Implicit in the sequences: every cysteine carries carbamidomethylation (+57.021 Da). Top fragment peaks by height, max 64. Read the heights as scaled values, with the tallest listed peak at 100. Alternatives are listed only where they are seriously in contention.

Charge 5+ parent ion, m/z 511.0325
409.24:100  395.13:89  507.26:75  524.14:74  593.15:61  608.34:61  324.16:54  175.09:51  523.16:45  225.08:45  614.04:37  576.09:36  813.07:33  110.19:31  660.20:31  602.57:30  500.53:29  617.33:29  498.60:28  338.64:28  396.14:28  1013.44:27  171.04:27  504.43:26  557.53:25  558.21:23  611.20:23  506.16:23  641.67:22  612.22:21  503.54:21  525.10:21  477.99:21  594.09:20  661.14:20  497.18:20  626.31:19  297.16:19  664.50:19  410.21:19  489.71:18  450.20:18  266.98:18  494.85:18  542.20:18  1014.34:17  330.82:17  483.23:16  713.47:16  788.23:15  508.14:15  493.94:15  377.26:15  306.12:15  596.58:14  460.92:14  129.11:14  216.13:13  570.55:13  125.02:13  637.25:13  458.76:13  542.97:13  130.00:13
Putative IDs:
1. HSVAESTNTDEEHTPQQHNPHR (almost certain)
Formula: C103H155N37O40; Error: +1.1 ppm; Matched intensity: 48%; Observed mass: 2550.126 Da; Order not fixed by the main ion series: H1-S2, D10-E12, H13-T14, P20-H21
Peak identities: 110.19 (imm H), 175.09 (y(1)), 225.08 (b(2)), 306.12 (b(3)-H2O or b(6)++), 324.16 (b(3)), 330.82 (y(5)++), 395.13 (b(4)), 396.14 (b(4) isotope), 409.24 (y(3)), 410.21 (y(3) isotope), 458.76 (y(7)++), 506.16 (b(5)-H2O or y(4)-NH3), 523.16 (y(4)), 524.14 (b(5)), 525.10 (b(5) isotope), 576.09 (y(14)+++), 611.20 (b(6)), 614.04 (y(15)+++), 626.31 (y(10)++), 660.20 (y(5)), 788.23 (y(6)), 813.07 (y(13)++), 1013.44 (y(8))

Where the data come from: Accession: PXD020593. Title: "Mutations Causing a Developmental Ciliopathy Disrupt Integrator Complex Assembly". Species in the dataset: Drosophila melanogaster and Homo sapiens. The study identifies INTS13 germline variants in families with an oral-facial-digital ciliopathy and tests how they affect Integrator complex assembly. These runs are affinity pull-downs from nuclear extracts of S2 cells expressing tagged wild-type INTS13, the two patient-derived INTS13 variants, or INTS15, compared with control pull-downs, to identify co-purifying Integrator subunits. Proteins were subjected to digestion with trypsin. Acquisition was done on Orbitrap Fusion. Fragment masses are of low resolution, good to about 0.5 m/z.